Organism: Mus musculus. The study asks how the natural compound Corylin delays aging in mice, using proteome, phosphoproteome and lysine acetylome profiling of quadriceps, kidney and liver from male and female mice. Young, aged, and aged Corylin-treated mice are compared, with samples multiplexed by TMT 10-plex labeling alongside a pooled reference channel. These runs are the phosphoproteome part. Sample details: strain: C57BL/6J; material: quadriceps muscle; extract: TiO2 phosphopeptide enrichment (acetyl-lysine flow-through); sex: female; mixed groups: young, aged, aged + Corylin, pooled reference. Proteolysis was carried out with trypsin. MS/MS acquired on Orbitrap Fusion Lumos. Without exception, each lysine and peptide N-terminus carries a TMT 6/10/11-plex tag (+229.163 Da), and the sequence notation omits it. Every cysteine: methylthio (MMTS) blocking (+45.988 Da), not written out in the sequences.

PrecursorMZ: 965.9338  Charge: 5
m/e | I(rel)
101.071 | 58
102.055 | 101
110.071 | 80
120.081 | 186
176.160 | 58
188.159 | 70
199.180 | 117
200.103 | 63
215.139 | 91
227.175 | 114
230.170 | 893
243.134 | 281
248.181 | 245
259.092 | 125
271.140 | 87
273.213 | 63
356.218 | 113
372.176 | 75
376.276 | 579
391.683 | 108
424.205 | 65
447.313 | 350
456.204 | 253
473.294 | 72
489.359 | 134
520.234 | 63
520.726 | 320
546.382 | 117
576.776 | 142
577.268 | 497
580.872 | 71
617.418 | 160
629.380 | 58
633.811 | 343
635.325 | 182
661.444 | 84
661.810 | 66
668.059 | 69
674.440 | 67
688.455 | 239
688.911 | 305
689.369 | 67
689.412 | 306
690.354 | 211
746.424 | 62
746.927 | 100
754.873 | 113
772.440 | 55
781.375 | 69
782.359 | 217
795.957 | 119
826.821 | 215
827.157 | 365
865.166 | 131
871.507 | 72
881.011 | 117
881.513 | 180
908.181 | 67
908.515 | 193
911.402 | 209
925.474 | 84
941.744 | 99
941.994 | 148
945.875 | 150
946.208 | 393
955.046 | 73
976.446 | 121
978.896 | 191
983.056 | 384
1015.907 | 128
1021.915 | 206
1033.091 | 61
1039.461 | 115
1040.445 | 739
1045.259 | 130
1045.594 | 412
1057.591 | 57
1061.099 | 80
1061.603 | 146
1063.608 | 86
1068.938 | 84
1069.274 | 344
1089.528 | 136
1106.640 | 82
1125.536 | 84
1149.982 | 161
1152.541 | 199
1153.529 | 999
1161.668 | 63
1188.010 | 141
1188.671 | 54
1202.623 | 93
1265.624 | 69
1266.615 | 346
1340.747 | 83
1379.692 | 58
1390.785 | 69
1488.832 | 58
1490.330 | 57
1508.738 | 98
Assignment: Q(+0.98)FEM(+15.99)EELILELAAQVLEDKGVGFGLVDSEKDAAVAK (prob. 98%)
Mods: deamidation on Q1 and oxidation on M4 | Molecular formula: C205[13C]16H358N44[15N]4O68S | Theoretical neutral mass: 4824.6170 Da | Bond coverage: 27 of 35 | From protein: Calsequestrin-1 (Casq1, O09165) | Position in protein: 84-119 | Protein's organism: Mus musculus | Stretches of unproven order: Q1-E3, A13-Q14, G20-V21, G22-F23, G24-L25, S28-E29, K30-D31
Peak annotations: 101.071 [imm. Q], 102.055 [imm. E], 120.081 [imm. F], 230.170 [whole tag], 271.140 [internal-AAQ], 356.218 [internal-ELI], 372.176 [internal-EEL], 376.276 [y1], 447.313 [y2], 546.382 [y3], 580.872 [y7^2+], 617.418 [y4], 629.380 [internal-DKGV], 635.325 [b3], 688.455 [y5], 688.911 [y9^2+], 689.369 [internal-DSEK], 689.412 [y9^2+ iso1], 746.424 [y10^2+], 746.927 [y10^2+ iso1], 782.359 [b4], 795.957 [y11^2+], 826.821 [y18^3+], 827.157 [y18^3+ iso1], 865.166 [y19^3+], 881.011 [y13^2+], 881.513 [y13^2+ iso1], 908.181 [y20^3+], 908.515 [y20^3+ iso1], 911.402 [b5], 945.875 [y21^3+], 946.208 [y21^3+ iso1], 976.446 [b6-64], 978.896 [y22^3+], 983.056 [y15^2+], 1040.445 [b6], 1045.259 [y24^3+], 1045.594 [y24^3+ iso1], 1061.099 [y17^2+], 1061.603 [y17^2+ iso1], 1068.938 [y25^3+], 1089.528 [b7-64], 1106.640 [y26^3+], 1125.536 [a7], 1153.529 [b7], 1266.615 [b8], 1379.692 [b9], 1508.738 [b10]